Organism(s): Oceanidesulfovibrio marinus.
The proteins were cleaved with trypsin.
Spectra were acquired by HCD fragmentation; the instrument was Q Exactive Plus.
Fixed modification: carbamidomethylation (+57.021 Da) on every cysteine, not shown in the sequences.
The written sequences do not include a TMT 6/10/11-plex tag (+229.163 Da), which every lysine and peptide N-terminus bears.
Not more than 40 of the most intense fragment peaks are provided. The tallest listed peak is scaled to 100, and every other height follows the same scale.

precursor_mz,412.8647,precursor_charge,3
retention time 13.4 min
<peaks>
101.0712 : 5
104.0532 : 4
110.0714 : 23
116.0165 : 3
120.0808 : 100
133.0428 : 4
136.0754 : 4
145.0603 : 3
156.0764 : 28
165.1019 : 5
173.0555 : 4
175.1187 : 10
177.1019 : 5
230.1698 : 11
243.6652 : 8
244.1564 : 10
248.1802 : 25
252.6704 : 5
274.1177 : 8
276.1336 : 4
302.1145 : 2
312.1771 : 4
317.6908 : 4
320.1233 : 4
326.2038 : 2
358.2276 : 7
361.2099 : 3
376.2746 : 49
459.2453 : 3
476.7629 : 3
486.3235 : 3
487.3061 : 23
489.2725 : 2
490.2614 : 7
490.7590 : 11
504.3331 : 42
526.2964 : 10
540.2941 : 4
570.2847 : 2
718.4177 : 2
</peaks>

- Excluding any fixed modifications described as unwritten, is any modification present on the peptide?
  No, none.

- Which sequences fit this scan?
  MECQFHR
Est. probability: 98%

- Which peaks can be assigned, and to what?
  y1 = 175.1187; y2 = 312.1771; y3 = 459.2453; b1 = 361.2099; Imm-Q = 101.0712; Imm-M = 104.0532; Imm-H = 110.0714; Imm-F = 120.0808; Imm-C(cam) = 133.0428; intact tag = 230.1698